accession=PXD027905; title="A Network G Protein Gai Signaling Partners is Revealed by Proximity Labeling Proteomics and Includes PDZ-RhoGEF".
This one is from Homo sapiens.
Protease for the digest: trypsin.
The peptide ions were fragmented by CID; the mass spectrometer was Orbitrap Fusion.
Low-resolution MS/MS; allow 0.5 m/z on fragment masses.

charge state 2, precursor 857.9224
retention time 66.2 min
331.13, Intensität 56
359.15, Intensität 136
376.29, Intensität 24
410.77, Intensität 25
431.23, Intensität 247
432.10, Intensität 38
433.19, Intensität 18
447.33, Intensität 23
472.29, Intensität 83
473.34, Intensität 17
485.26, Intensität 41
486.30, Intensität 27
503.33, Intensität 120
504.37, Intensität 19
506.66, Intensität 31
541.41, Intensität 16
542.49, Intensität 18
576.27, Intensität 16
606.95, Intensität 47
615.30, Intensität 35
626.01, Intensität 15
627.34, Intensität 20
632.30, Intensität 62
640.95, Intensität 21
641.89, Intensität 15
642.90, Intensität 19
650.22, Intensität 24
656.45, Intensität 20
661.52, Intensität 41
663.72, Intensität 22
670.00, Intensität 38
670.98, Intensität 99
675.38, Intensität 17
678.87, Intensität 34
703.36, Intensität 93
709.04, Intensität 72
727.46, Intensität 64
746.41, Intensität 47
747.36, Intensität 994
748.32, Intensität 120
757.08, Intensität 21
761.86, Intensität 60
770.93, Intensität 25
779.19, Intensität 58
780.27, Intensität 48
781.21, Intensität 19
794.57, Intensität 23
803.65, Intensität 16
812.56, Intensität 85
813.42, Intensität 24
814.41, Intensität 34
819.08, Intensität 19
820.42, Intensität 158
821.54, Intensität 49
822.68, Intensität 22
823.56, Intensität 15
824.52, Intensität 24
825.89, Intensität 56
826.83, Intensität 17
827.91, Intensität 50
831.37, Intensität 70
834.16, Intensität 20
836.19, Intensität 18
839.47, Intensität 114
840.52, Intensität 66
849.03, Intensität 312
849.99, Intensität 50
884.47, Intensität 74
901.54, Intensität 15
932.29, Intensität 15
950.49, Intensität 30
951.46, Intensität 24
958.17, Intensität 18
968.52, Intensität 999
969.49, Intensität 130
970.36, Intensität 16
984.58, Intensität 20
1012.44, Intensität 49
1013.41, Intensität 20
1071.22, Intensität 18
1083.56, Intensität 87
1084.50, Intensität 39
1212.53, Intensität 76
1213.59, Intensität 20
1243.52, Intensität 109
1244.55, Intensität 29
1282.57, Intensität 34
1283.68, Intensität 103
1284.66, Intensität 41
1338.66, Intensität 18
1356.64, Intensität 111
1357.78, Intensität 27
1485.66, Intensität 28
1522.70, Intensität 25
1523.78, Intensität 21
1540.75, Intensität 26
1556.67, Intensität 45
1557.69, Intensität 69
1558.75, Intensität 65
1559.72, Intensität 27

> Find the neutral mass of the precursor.
A neutral mass of 1713.830 Da follows from (m/z − 1.00728) × 2.

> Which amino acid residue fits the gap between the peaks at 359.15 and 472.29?
Delta = 113.14; match: leucine or isoleucine (L/I) (residue mass 113.08).

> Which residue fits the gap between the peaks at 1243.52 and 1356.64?
The difference is 113.12, which corresponds to leucine or isoleucine (L/I), residue mass 113.08.

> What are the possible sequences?
(+229.16)-EIC(+57.02)DHQAEQLSR
Match confidence: secure

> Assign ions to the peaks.
503.33 -> y4 | 703.36 -> y6 | 831.37 -> y7 | 968.52 -> y8 | 1243.52 -> y10 | 1356.64 -> y11 | 678.87 -> y11++ | 359.15 -> b1 | 472.29 -> b2 | 747.36 -> b4 | 884.47 -> b5 | 1012.44 -> b6 | 1212.53 -> b8 | 670.98 -> b9++ | 1540.75 -> b11 | 814.41 -> y7-NH3 | 950.49 -> y8-H2O | 1338.66 -> y11-H2O | 1522.70 -> b11-H2O | 331.13 -> a1 | 1083.56 -> y9 or b7 | 849.03 -> precursor-H2O++ | 473.34 -> b2 M+1 | 504.37 -> y4 M+1 | 748.32 -> b4 M+1 | 969.49 -> y8 M+1 | 1013.41 -> b6 M+1 | 1213.59 -> b8 M+1 | 1244.55 -> y10 M+1 | 1357.78 -> y11 M+1

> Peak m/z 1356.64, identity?
For m/z 1356.64, the assignment is y11: the last 11 residues (ICDHQAEQLSR), charge 1+.

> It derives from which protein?
Cytospin-B (SPECC1, Q5M775), residues 631 to 642.

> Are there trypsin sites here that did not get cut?
Missed cleavages: none.

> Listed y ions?
y4, y6, y7, y8, y10 and y11.